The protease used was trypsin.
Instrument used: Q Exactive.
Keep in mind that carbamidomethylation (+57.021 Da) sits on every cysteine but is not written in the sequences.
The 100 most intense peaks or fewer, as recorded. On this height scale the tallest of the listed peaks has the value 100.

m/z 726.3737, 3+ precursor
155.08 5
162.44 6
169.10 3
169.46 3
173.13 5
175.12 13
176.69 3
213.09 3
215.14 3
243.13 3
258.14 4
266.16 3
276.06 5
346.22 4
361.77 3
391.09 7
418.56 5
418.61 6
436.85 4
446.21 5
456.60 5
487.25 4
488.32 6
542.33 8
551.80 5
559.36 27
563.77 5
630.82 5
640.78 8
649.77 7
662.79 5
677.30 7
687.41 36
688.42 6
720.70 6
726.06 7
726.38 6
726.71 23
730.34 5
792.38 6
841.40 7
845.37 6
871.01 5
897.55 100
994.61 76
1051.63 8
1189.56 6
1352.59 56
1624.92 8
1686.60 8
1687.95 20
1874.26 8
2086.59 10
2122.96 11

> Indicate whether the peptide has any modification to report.
Yes. Modification entry: deamidation on N1.

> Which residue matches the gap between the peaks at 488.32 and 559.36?
Observed difference: 71.04. Matching residue: alanine (A). Residue mass: 71.04.

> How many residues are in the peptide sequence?
The peptide is 19 residues long.

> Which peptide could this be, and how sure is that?
N[Deamidated]CDVHKLEEGPPLQAVLTR
Match probability: 99%

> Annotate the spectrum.
  897.55 y8
  994.61 y9
  687.41 y6
  559.36 y5
  1687.95 y15
  175.12 y1
  1051.63 y10
  542.33 y5-17
  640.78 b11(2+)
  391.09 b3
  488.32 y4
  720.70 precursor-17(3+)
  155.08 internal GP
  276.06 b2
  266.16 internal HK
  243.13 internal LE
  215.14 internal LT

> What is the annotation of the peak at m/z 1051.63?
The ion observed at m/z 1051.63 is y10. It represents the last 10 residues (GPPLQAVLTR), charge 1+.

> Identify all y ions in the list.
y1, y4, y5, y6, y8, y9, y10 and y15.